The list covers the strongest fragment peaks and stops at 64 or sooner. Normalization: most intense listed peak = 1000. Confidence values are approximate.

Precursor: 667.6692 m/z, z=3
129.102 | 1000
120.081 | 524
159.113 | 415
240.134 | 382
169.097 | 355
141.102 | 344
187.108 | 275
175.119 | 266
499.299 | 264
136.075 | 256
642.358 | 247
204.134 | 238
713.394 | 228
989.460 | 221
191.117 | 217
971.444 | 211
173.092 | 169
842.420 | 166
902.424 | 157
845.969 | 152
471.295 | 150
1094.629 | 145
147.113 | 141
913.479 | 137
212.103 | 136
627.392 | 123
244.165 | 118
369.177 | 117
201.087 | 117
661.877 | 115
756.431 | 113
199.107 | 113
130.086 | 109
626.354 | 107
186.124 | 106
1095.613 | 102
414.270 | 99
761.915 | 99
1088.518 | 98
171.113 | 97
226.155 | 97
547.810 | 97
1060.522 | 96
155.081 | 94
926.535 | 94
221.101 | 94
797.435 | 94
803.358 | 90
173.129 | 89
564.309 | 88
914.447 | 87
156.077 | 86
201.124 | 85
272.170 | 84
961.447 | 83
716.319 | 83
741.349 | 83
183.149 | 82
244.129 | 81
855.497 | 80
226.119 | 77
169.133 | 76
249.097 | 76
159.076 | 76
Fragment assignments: 129.102 is y_1-H2O+ | 159.113 is y_3++ | 169.097 is b_2-H2O+ | 187.108 is b_2+ | 642.358 is y_7+ | 204.134 is y_2+ | 713.394 is y_8+ | 989.460 is b_9+ | 971.444 is b_9-H2O+ | 902.424 is b_8+ | 471.295 is y_5+ | 147.113 is y_1+ | 913.479 is y_10+ | 130.086 is y_1-NH3+ | 186.124 is y_2-H2O+ | 414.270 is y_4+ | 1088.518 is b_10+ | 1060.522 is a_10+
Assignment: SVVSRDEESVAEAGNGPIGK (99%)
Modifications: none
Mass error: +2.4 ppm
Matched intensity: 41%
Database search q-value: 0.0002
Neutral mass: 1999.986 Da

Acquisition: Proteins were cut into peptides with trypsin. Mass spectrometer used: Q Exactive HF.